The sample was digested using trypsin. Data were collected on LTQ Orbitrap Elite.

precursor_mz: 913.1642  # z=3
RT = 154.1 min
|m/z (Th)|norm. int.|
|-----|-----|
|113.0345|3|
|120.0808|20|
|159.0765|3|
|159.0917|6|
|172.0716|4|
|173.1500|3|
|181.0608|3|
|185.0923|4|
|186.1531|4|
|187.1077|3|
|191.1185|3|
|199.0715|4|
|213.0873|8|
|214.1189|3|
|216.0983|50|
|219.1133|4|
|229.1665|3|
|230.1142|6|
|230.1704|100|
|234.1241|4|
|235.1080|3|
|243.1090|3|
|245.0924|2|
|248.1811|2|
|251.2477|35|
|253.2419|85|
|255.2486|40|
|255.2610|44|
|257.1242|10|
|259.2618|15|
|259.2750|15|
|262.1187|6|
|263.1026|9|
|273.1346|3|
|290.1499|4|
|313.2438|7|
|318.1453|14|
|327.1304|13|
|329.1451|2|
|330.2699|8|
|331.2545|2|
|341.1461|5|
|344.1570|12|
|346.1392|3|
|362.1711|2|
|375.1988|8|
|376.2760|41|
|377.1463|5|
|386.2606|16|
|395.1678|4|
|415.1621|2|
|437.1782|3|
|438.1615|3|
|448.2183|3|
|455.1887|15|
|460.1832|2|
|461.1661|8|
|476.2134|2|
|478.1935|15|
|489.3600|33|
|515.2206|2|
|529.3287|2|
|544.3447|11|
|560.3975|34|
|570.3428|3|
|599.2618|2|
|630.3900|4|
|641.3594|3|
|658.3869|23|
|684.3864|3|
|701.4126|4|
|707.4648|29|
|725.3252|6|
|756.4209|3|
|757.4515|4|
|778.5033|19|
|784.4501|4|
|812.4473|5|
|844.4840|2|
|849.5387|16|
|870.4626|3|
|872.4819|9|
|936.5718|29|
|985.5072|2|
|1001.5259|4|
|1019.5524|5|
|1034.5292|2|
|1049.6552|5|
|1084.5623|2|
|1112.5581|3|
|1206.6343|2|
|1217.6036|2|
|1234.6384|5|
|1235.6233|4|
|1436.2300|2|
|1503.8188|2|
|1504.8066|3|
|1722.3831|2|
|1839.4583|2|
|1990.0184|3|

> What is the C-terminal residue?
K (lysine).

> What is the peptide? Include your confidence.
TNFDVNWK(+229.16)PDNQISAAFALK(+229.16)
ID confidence: 0.99

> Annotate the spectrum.
376.2760: y1 | 489.3600: y2 | 560.3975: y3 | 707.4648: y4 | 778.5033: y5 | 849.5387: y6 | 936.5718: y7 | 1049.6552: y8 | 216.0983: b2 | 478.1935: b4 | 1234.6384: b8 | 199.0715: b2-NH3 | 346.1392: b3-NH3 | 460.1832: b4-H2O | 461.1661: b4-NH3 | 230.1142: internal-SAA | 290.1499: internal-AAF | 327.1304: internal-PDN | 329.1451: internal-DVN | 362.1711: internal-FDV | 377.1463: internal-NFD | 455.1887: internal-PDNQ | 476.2134: internal-NFDV | 570.3428: internal-K(+229.16)PD | 658.3869: internal-NWK(+229.16) | 684.3864: internal-K(+229.16)PDN | 756.4209: internal-WK(+229.16)PD | 757.4515: internal-VNWK(+229.16) | 120.0808: imm(F) | 159.0917: imm(W) | 230.1704: tag ion

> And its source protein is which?
Uncharacterized protein (MGAL_10B061816, A0A8B6HNF3), residues 12 to 31.